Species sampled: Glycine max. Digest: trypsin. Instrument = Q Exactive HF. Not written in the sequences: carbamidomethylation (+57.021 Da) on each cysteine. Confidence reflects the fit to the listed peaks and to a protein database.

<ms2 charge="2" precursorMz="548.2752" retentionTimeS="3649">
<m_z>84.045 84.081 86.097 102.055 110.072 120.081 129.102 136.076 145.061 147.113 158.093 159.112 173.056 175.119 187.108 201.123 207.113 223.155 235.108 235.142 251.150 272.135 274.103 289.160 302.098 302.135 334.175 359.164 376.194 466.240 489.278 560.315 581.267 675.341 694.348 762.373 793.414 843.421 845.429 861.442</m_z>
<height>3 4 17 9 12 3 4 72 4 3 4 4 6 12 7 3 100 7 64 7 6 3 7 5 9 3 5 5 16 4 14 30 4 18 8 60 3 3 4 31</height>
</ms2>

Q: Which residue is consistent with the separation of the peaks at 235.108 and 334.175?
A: The distance between the peaks is 99.067, which fits the residue mass of valine (V), 99.068.

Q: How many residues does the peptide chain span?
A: 11 residues long.

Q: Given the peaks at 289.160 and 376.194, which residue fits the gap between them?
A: Measured gap 87.034 versus residue mass 87.032: a match to serine (S).

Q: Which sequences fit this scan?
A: AYVSDALSGGR (0.99)

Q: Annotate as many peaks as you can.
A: 86.097 is imm L/I | 136.076 is imm Y | 145.061 is SG internal | 158.093 is y1-NH3 | 159.112 is VS-CO internal | 175.119 is y1 | 187.108 is VS internal | 201.123 is LS internal | 207.113 is a2 | 235.108 is b2 | 272.135 is y3-NH3 | 274.103 is SDA internal | 289.160 is y3 | 302.135 is VSD internal | 334.175 is b3 | 359.164 is y4-NH3 | 376.194 is y4 | 489.278 is y5 | 560.315 is y6 | 675.341 is y7 | 762.373 is y8 | 861.442 is y9

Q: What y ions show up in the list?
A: y1, y3, y4, y5, y6, y7, y8 and y9.

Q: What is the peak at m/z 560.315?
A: The annotation at m/z 560.315 is y6, which stands for the last 6 residues (ALSGGR), charge 1+.